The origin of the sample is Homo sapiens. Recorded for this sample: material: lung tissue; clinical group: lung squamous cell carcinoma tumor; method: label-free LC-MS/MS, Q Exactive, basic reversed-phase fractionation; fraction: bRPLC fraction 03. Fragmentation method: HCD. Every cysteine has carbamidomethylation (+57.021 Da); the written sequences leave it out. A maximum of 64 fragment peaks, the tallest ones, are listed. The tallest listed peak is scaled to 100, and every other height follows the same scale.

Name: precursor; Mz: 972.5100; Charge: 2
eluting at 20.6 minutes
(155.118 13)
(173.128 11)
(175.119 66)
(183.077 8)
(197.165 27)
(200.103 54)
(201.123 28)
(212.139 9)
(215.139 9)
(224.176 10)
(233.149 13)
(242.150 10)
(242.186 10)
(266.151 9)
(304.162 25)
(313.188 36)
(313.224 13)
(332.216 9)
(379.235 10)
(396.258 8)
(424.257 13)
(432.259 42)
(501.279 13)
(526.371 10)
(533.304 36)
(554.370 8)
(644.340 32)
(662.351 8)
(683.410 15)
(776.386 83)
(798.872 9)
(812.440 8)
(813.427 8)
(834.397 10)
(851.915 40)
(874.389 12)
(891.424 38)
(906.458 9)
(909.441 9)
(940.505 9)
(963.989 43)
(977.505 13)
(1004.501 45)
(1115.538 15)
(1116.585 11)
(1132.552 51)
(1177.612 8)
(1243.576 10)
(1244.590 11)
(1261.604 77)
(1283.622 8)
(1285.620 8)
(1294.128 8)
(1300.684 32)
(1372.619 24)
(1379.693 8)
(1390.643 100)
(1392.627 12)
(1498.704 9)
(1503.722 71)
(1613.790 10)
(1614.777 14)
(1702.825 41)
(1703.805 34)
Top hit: KIAQLEEQLDNETKER
Est. probability: 99%
Close rivals: n/a
Mods: none | Monoisotopic mass: 1942.9960 Da | Precursor error: +4.9 ppm | Taxon: Homo sapiens
Peak assignments: 175.12 y1 | 200.10 internal-AQ | 224.18 b2-H2O | 242.15 internal-QL | 242.19 b2 | 304.16 y2 | 313.19 internal-IAQ | 313.22 b3 | 424.26 b4-NH3 | 432.26 y3 | 526.37 a5 | 533.30 y4 | 554.37 b5 | 644.34 y5-H2O | 662.35 y5 | 683.41 b6 | 776.39 y6 | 812.44 b7 | 851.92 y14++ | 874.39 y7-NH3 | 891.42 y7 | 940.51 b8 | 963.99 p-NH3++ | 1004.50 y8 | 1115.54 y9-NH3 | 1132.55 y9 | 1243.58 y10-H2O | 1244.59 y10-NH3 | 1261.60 y10 | 1372.62 y11-H2O | 1390.64 y11 | 1503.72 y12 | 1613.79 y13-H2O | 1614.78 y13-NH3 | 1702.83 y14